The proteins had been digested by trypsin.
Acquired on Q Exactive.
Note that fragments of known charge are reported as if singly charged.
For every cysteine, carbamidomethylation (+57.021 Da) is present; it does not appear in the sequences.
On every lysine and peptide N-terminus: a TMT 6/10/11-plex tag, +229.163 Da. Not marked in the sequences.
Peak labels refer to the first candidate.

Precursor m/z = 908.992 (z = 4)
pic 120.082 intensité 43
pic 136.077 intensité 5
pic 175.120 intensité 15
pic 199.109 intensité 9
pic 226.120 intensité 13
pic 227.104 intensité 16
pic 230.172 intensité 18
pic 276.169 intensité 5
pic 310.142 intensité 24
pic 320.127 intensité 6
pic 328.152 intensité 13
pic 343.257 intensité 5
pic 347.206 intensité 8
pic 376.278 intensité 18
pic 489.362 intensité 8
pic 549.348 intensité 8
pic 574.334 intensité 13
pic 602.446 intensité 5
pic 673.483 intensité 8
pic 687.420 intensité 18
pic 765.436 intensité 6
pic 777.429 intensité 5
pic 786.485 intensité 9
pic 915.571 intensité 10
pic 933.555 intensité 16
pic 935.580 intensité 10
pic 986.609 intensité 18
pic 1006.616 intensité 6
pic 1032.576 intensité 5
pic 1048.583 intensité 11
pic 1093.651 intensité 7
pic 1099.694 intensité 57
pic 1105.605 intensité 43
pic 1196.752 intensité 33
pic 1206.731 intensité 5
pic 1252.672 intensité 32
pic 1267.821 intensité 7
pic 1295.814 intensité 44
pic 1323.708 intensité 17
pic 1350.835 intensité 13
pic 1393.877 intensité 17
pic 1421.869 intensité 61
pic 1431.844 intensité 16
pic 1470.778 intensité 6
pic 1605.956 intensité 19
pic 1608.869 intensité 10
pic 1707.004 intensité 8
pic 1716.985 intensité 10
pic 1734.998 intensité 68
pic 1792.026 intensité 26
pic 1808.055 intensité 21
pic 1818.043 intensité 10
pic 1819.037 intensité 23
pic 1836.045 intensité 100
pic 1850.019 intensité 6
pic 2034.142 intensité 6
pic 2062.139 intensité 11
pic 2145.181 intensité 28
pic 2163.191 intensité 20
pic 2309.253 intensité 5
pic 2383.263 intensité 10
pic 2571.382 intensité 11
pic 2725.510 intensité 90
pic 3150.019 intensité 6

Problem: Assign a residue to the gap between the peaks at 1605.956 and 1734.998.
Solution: The residue mass of glutamate (E) is 129.043, which matches the gap of 129.042.

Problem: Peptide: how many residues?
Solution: Residue count: 30.

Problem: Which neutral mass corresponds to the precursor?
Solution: 3631.939 Da; that is (m/z − 1.00728) times 4.

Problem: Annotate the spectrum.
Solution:
175.120 y1
276.169 y2
347.206 y3
574.334 y5
687.420 y6
786.485 y7
933.555 y8
1048.583 y9
1105.605 y10
1252.672 y11
1323.708 y12
1470.778 y13
549.348 b6++
1196.752 b7
1350.835 b9
1421.869 b10
1605.956 b12
1734.998 b13
1836.045 b14
2062.139 b16
2163.191 b17
1716.985 b13-H2O
1818.043 b14-H2O
1819.037 b14-NH3
2145.181 b17-H2O
1393.877 a10
1707.004 a13
1808.055 a14
2034.142 a16
199.109 internal-TP
226.120 internal-GPA
227.104 internal-PE
310.142 internal-ETP-H2O
320.127 internal-FGD
328.152 internal-ETP
120.082 imm F
230.172 tag ion

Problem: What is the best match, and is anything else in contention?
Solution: RKGPAEVPGAPSETPETFAFGDFVLNLATR
Match confidence: 0.99

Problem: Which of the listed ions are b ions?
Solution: b6, b7, b9, b10, b12, b13, b14, b16 and b17.